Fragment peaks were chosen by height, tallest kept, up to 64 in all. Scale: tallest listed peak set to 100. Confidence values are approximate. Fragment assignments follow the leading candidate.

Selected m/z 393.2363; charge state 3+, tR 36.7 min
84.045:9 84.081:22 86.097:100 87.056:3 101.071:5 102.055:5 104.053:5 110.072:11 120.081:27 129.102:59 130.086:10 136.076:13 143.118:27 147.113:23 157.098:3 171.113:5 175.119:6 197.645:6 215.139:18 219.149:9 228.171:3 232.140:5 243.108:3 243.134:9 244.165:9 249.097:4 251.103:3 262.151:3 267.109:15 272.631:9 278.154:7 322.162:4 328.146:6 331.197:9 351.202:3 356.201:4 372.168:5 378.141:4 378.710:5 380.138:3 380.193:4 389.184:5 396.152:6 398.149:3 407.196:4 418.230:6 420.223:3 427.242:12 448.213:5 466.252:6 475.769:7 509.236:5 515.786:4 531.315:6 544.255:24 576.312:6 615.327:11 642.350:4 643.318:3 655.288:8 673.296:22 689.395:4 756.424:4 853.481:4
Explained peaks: 84.045 = Imm-Q-NH3, 84.081 = Imm-K-NH3, 86.097 = Imm-L/I, 101.071 = Imm-Q, 129.102 = y_1-H2O, 130.086 = y_1-NH3, 147.113 = y_1, 157.098 = y_3-H2O 2+, 228.171 = b_2, 331.197 = y_3, 418.230 = y_4, 420.223 = internal-PPPQ, 427.242 = y_8 2+, 475.769 = y_9 2+, 531.315 = y_5, 642.350 = y_6-NH3, 756.424 = y_7, 853.481 = y_8
Candidates:
* VKPPPQISPSK [99%]
Mods: none | Chemical formula: C54H92N14O15 | Precursor mass error: +0.3 ppm | Intensity explained: 45% | Backbone bonds with an ion: 7 of 10 | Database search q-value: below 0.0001 | Protein's organism: Homo sapiens | Precursor neutral mass: 1176.687 Da | Residues whose order the peaks leave open: V1-K2, P5-Q6, P9-S10

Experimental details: Species in the dataset: Homo sapiens and Mus musculus. The protease used was trypsin. The instrument was Q Exactive.